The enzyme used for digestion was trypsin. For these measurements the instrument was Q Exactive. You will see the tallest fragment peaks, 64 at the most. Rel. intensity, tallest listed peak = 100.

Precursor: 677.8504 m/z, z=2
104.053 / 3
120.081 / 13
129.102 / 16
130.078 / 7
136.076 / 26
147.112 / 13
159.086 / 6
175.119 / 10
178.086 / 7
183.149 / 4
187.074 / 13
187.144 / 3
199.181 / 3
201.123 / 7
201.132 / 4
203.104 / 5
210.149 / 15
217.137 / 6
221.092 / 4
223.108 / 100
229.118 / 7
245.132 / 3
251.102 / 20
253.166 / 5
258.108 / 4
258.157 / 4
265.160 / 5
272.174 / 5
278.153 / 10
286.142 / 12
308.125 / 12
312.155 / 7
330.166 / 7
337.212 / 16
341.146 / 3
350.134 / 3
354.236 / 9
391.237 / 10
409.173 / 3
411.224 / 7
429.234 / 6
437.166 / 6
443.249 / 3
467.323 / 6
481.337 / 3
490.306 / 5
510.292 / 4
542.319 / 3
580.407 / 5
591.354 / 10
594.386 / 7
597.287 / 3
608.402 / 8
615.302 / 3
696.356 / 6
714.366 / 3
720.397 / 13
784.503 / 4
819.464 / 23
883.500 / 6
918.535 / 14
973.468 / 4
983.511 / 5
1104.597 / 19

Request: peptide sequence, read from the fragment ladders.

Precursor (2+) at m/z 677.8504: neutral mass 1353.686 Da.

In the y series, reading runs from the C-terminus and begins at water plus a proton (19.018):
y1 147.112: +128.094 = K
y2 278.153: +131.041 = M
y3 391.237: +113.084 = L/I
y4 490.306: +99.069 = V
y5 591.354: +101.048 = T
y6 720.397: +129.043 = E
y7 819.464: +99.067 = V
y8 918.535: +99.071 = V
y(n) 1104.597: +186.062 = a mass that would fit W, or A + D, or E + G
From the last y ion to the whole peptide (MH+): 250.10 = a mass that would fit S + Y

Here is the b series, read from the N-terminus and starting from a proton (1.007):
b2 251.102: +250.095 = a mass that would fit S + Y
b3 308.125: +57.023 = G
b4 437.166: +129.041 = E

These singly charged ions give only part of the sequence: [gap 250.095]GEVVETVLMK. Leu and Ile weigh the same, so both are written L.

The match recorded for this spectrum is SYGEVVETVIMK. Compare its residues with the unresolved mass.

Gap 250.095 -> SY (250.095)
The peptide's calculated mass is 1353.685 Da.

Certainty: very strong, 99%
Peak labels:
* 147.112 = y1 +K
* 278.153 = y2 +M
* 391.237 = y3 +I
* 490.306 = y4 +V
* 591.354 = y5 +T
* 720.397 = y6 +E
* 819.464 = y7 +V
* 918.535 = y8 +V
* 1104.597 = y10 +GE
* 251.102 = b2 +SY
* 308.125 = b3 +G
* 437.166 = b4 +E
* 129.102 = y1-H2O
* 223.108 = a2
* 409.173 = a4
* 201.123 = internal TV
* 217.137 = internal IM-CO
* 221.092 = internal YG
* 229.118 = internal EV
* 245.132 = internal IM
* 286.142 = internal GEV
* 312.155 = internal VET-H2O
* 330.166 = internal VET
* 350.134 = internal YGE
* 429.234 = internal VVET
* 443.249 = internal ETVI
* 104.053 = imm(M)
* 136.076 = imm(Y)